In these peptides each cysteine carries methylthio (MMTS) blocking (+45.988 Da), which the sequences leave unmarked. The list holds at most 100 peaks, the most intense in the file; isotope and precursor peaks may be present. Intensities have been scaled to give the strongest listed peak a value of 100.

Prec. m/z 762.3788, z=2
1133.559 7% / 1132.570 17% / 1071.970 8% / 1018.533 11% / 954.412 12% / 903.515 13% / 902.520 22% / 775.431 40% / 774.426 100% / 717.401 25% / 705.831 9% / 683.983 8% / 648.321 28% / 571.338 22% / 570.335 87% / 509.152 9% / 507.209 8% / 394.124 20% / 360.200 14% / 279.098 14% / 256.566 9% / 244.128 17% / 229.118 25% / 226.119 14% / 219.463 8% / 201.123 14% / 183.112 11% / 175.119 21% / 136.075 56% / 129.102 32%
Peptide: IDYDDKGFPLGQR
Chance of being right: 99%
Alternative assignments: nothing close
Mods: none
Molecular formula: C68H102N18O22
Monoisotopic mass: 1522.7416 Da
Explained intensity: 84%
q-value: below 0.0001
Protein: Endocuticle structural glycoprotein SgAbd-2-like (LOC103514153, A0A1S3DGD9)
Protein positions: 132-144
Protein's organism: Diaphorina citri
Order taken from the database: P9-L10, G11-Q12
Assignments: 136.075 = imm(Y); 175.119 = y1; 201.123 = a2; 229.118 = b2; 244.128 = internal DK; 279.098 = internal DY; 360.200 = y3; 394.124 = internal DYD; 507.209 = b4; 509.152 = internal DYDD; 570.335 = y5; 571.338 = y5 13C; 648.321 = y11 2+; 705.831 = y12 2+; 717.401 = y6; 774.426 = y7; 775.431 = y7 13C; 902.520 = y8; 903.515 = y8 13C; 954.412 = b8; 1132.570 = y10

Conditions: Species of origin: Diaphorina citri. Proteolysis was carried out with trypsin. MS used: Q Exactive.